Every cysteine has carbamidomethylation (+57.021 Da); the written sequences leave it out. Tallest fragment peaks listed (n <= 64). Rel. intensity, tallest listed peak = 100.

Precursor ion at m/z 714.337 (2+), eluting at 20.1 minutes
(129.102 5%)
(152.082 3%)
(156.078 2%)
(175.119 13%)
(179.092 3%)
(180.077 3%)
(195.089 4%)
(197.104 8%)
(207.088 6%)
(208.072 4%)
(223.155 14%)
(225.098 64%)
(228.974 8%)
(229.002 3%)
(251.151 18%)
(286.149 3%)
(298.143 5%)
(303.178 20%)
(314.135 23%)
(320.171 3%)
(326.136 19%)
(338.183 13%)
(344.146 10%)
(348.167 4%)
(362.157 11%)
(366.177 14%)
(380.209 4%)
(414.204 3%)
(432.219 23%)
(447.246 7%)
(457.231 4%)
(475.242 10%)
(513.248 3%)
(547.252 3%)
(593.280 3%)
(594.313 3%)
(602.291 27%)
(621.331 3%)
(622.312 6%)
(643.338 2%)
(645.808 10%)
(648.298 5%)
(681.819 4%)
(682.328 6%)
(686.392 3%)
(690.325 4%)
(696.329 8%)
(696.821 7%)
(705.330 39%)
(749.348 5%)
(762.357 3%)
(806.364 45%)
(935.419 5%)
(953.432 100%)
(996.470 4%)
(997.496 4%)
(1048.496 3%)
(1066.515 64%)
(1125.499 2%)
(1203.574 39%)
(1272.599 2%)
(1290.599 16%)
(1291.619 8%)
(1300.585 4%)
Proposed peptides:
#1 HSHLFGTTDEQR: 99%
Modified residues: none
Monoisotopic mass: 1426.6589 Da
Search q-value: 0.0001
Observed mass: 1426.659 Da
Stretches of unproven order: none
Fragment ions:
175.119  y1
303.178  y2
432.219  y3
547.252  y4
648.298  y5
749.348  y6
806.364  y7
953.432  y8
1066.515  y9
1203.574  y10
602.291  y10^2
1290.599  y11
645.808  y11^2
225.098  b2
362.157  b3
475.242  b4
622.312  b5
1125.499  b10
286.149  y2-NH3
935.419  y8-H2O
1048.496  y9-H2O
593.280  y10-H2O^2
1272.599  y11-H2O
207.088  b2-H2O
344.146  b3-H2O
457.231  b4-H2O
197.104  a2
447.246  a4
594.313  a5
705.330  precursor-H2O^2
223.155  int HL-CO
251.151  int HL
320.171  int SHL-H2O
338.183  int SHL

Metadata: Sample conditions: organism: Metallosphaera javensis; material: whole cells; treatment: none (host monoculture). Proteins were cut into peptides with trypsin. Fragmentation was carried out by HCD, with Orbitrap Exploris 480 as the instrument.